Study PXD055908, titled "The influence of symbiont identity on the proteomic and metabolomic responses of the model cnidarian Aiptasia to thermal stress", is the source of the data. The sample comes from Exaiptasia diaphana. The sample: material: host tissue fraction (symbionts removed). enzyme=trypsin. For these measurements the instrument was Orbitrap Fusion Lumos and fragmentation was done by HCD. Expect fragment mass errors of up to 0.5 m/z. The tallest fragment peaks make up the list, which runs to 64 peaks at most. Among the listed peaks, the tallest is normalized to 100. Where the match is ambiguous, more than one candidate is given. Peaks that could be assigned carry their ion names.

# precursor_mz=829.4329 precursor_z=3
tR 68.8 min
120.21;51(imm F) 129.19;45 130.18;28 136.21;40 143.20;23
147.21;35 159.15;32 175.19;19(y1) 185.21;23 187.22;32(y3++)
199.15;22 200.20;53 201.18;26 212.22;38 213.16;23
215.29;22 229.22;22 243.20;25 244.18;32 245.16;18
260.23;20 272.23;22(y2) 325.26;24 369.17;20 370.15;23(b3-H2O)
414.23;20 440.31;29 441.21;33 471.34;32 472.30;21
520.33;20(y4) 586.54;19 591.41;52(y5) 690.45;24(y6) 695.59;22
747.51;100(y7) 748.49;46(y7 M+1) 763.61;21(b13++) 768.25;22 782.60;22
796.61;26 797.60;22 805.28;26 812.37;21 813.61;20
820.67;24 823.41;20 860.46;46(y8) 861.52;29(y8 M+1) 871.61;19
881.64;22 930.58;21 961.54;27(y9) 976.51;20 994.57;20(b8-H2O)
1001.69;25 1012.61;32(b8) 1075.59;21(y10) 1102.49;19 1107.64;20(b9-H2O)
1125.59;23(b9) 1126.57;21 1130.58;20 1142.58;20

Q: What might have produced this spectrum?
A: EEEELRLLLNGDNTLGVAFTPR
Est. probability: 0.99

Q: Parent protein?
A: Calponin-homology (CH) domain-containing protein (A0A913WYH0), residues 2327 to 2348.

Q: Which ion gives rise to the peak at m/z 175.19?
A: The peak at m/z 175.19 is the ion y1, which here means the last residue (R), charge 1+.